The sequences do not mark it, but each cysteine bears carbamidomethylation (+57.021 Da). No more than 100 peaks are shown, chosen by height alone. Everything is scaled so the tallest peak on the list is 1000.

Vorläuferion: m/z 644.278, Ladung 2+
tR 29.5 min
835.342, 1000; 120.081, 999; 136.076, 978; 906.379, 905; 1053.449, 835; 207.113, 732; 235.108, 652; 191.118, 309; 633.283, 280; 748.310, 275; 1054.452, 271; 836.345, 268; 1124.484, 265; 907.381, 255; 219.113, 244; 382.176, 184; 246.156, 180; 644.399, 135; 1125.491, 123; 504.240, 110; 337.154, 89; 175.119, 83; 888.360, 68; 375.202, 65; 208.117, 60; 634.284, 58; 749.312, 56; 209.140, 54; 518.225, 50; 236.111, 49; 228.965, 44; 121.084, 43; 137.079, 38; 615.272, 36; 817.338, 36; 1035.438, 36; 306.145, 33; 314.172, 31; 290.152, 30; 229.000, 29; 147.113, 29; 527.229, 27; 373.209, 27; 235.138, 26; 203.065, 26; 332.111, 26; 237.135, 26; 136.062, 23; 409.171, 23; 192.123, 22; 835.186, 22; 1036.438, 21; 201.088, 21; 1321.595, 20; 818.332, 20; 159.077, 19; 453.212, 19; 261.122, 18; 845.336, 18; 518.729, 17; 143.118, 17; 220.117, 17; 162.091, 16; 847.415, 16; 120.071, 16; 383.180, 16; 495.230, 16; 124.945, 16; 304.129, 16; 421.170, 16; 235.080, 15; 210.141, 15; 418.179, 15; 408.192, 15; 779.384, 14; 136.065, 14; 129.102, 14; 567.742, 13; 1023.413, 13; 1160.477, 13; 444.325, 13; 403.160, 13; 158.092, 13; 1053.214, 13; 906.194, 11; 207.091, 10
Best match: YAFASDEEEAR
Confidence in the match: confident
PTMs: none; Theoretical neutral mass: 1286.5415 Da; Bonds covered: 10 of 10; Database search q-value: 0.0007; Precursor neutral mass: 1286.541 Da; Residues whose order the peaks leave open: none
Fragment matches:
y1+	175.119
y2+	246.156
y3+	375.202
y4+	504.240
y5+	633.283
y6+	748.310
y7+	835.342
y7++	418.179
y8+	906.379
y9+	1053.449
y9++	527.229
y10+	1124.484
b2+	235.108
b3+	382.176
b4+	453.212
y1-NH3+	158.092
y5-H2O+	615.272
y7-H2O+	817.338
y7-H2O++	409.171
y9-H2O+	1035.438
y9-H2O++	518.225
a2+	207.113
internal-AS	159.077
internal-AF-CO	191.118
internal-EA	201.088
internal-SD	203.065
internal-AF	219.113
internal-AFA	290.152
internal-FAS	306.145
internal-SDE	332.111
internal-FASD	421.170
imm. F	120.081
imm. Y	136.076
imm. F 13C	121.084
imm. Y 13C	137.079
internal-AF-CO 13C	192.123
a2+ 13C	208.117
internal-AF 13C	220.117
b2+ 13C	236.111
b3+ 13C	383.180
y9-H2O++ 13C	518.729
y5+ 13C	634.284
y6+ 13C	749.312
y7+ 13C	836.345
y8+ 13C	907.381
y9-H2O+ 13C	1036.438
y9+ 13C	1054.452
y10+ 13C	1125.491

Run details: Sample conditions: organism: Metallosphaera javensis and Candidatus Micrarchaeota ARM-1; material: whole cells; treatment: co-culture with symbiont ARM-1. The protease used was trypsin. These are HCD spectra acquired on Orbitrap Exploris 480.